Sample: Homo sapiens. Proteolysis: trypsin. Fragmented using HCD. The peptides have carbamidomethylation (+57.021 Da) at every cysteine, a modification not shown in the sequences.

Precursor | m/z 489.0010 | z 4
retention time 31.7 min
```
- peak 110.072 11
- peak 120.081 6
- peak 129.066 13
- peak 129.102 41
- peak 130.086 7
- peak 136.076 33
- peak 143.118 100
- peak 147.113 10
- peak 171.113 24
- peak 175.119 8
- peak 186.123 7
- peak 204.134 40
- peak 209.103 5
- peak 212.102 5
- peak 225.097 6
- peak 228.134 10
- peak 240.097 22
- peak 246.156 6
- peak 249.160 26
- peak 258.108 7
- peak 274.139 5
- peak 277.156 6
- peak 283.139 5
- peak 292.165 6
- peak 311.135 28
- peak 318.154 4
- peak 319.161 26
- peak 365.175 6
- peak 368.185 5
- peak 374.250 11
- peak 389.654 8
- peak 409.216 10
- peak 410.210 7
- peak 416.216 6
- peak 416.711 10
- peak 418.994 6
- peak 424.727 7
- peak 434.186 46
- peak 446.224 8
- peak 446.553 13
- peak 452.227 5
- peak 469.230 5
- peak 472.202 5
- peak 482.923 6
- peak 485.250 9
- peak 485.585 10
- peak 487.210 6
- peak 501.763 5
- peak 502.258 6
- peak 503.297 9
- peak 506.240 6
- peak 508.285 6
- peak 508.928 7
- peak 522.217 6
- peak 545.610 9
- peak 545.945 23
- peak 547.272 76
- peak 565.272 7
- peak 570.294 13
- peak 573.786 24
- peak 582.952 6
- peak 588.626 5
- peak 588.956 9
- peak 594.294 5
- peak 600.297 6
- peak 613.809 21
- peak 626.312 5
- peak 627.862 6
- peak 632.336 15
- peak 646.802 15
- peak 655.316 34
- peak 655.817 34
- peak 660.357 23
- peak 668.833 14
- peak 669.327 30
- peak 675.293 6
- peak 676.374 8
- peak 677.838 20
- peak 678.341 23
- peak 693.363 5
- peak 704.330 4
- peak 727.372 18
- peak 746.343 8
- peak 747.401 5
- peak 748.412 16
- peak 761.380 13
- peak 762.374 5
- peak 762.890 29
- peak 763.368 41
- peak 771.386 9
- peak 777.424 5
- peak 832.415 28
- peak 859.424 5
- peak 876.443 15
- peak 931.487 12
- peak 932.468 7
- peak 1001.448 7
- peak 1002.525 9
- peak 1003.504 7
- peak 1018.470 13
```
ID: GIEQAVQSHAVAEEEARK picked at isotope +1
How sure: 0.90
PTMs: none
Bond coverage: 14 of 17
Source protein: MICOS complex subunit MIC60 (IMMT, Q16891)
Protein positions: 548-565
Peak labels: [(110.072, "imm(H)"), (129.102, "y1-H2O"), (130.086, "y1-NH3"), (143.118, "a2"), (147.113, "y1"), (171.113, "b2"), (374.250, "y3"), (416.711, "y7²⁺"), (446.224, "y16⁴⁺"), (452.227, "y12³⁺"), (485.250, "y13³⁺"), (485.585, "y13³⁺ 13C"), (501.763, "y9²⁺"), (503.297, "y4"), (508.928, "y14³⁺"), (570.294, "y10²⁺"), (613.809, "y11²⁺"), (632.336, "y5"), (668.833, "y12-H2O²⁺"), (669.327, "y12-NH3²⁺"), (677.838, "y12²⁺"), (678.341, "y12²⁺ 13C"), (727.372, "y13²⁺"), (761.380, "y6"), (762.890, "y14²⁺"), (832.415, "y7"), (931.487, "y8"), (1002.525, "y9"), (1003.504, "b10-H2O")]